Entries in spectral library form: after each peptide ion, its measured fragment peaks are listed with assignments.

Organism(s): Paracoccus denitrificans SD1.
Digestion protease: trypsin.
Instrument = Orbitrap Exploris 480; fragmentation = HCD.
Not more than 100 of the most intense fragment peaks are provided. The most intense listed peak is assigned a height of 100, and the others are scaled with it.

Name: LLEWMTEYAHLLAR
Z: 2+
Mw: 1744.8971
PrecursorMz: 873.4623
data:
- productMz: 120.081
  h: 59
- productMz: 129.102
  h: 16
- productMz: 130.065
  h: 7
- productMz: 136.076
  h: 36
  assignment: "imm(Y)"
- productMz: 147.113
  h: 8
- productMz: 159.091
  h: 41
  assignment: "imm(W)"
- productMz: 175.119
  h: 50
  assignment: "y1+"
- productMz: 183.149
  h: 44
- productMz: 197.129
  h: 7
- productMz: 199.180
  h: 67
  assignment: "a2+"
- productMz: 201.123
  h: 7
- productMz: 211.144
  h: 30
- productMz: 215.139
  h: 17
  assignment: "internal LE-CO"
- productMz: 219.150
  h: 8
- productMz: 227.102
  h: 7
- productMz: 227.175
  h: 76
  assignment: "b2+"
- productMz: 228.134
  h: 20
- productMz: 242.150
  h: 9
- productMz: 243.134
  h: 18
  assignment: "internal LE"
- productMz: 246.156
  h: 21
  assignment: "y2+"
- productMz: 247.143
  h: 16
- productMz: 261.157
  h: 21
- productMz: 267.109
  h: 9
- productMz: 268.166
  h: 16
- productMz: 288.136
  h: 7
- productMz: 304.163
  h: 32
- productMz: 312.154
  h: 7
- productMz: 313.188
  h: 18
- productMz: 326.172
  h: 17
- productMz: 339.203
  h: 9
- productMz: 340.152
  h: 16
- productMz: 356.217
  h: 56
  assignment: "b3+"
- productMz: 359.240
  h: 23
  assignment: "y3+"
- productMz: 375.238
  h: 23
- productMz: 376.182
  h: 18
- productMz: 403.235
  h: 9
- productMz: 426.269
  h: 7
- productMz: 429.211
  h: 7
  assignment: "internal LEW"
- productMz: 470.190
  h: 15
- productMz: 472.323
  h: 15
  assignment: "y4+"
- productMz: 488.258
  h: 19
- productMz: 514.303
  h: 8
  assignment: "a4+"
- productMz: 523.325
  h: 24
- productMz: 542.295
  h: 17
  assignment: "b4+"
- productMz: 562.243
  h: 8
- productMz: 587.326
  h: 9
- productMz: 602.810
  h: 14
  assignment: "y10++"
- productMz: 609.383
  h: 27
  assignment: "y5+"
- productMz: 612.267
  h: 8
- productMz: 636.410
  h: 7
- productMz: 647.347
  h: 26
- productMz: 658.368
  h: 26
- productMz: 659.362
  h: 9
- productMz: 675.336
  h: 18
- productMz: 680.421
  h: 38
  assignment: "y6+"
- productMz: 687.341
  h: 19
  assignment: "y11-NH3++"
- productMz: 695.850
  h: 15
  assignment: "y11++"
- productMz: 729.377
  h: 9
- productMz: 751.367
  h: 17
  assignment: "y12-H2O++"
- productMz: 755.359
  h: 9
- productMz: 756.364
  h: 18
  assignment: "b6-H2O+"
- productMz: 760.364
  h: 18
  assignment: "y12++"
- productMz: 761.378
  h: 9
- productMz: 762.378
  h: 29
- productMz: 771.449
  h: 25
- productMz: 803.439
  h: 18
- productMz: 807.407
  h: 7
- productMz: 817.412
  h: 8
- productMz: 843.486
  h: 46
  assignment: "y7+"
- productMz: 861.443
  h: 41
- productMz: 862.433
  h: 18
- productMz: 930.969
  h: 7
- productMz: 960.513
  h: 9
- productMz: 963.479
  h: 9
- productMz: 972.528
  h: 42
  assignment: "y8+"
- productMz: 985.538
  h: 16
- productMz: 999.458
  h: 8
- productMz: 1005.509
  h: 30
- productMz: 1010.516
  h: 8
- productMz: 1046.539
  h: 17
- productMz: 1073.570
  h: 100
  assignment: "y9+"
- productMz: 1081.551
  h: 26
- productMz: 1105.603
  h: 14
- productMz: 1114.579
  h: 50
- productMz: 1138.084
  h: 8
- productMz: 1152.557
  h: 8
- productMz: 1187.612
  h: 7
- productMz: 1204.613
  h: 78
  assignment: "y10+"
- productMz: 1210.568
  h: 8
- productMz: 1213.643
  h: 29
- productMz: 1251.598
  h: 8
- productMz: 1274.586
  h: 7
  assignment: "b10+"
- productMz: 1344.695
  h: 35
- productMz: 1371.677
  h: 15
- productMz: 1374.618
  h: 13
- productMz: 1390.702
  h: 42
  assignment: "y11+"
- productMz: 1500.763
  h: 7
  assignment: "b12+"
- productMz: 1501.772
  h: 16
- productMz: 1519.731
  h: 19
  assignment: "y12+"
- productMz: 1539.784
  h: 16
Conf.: 90%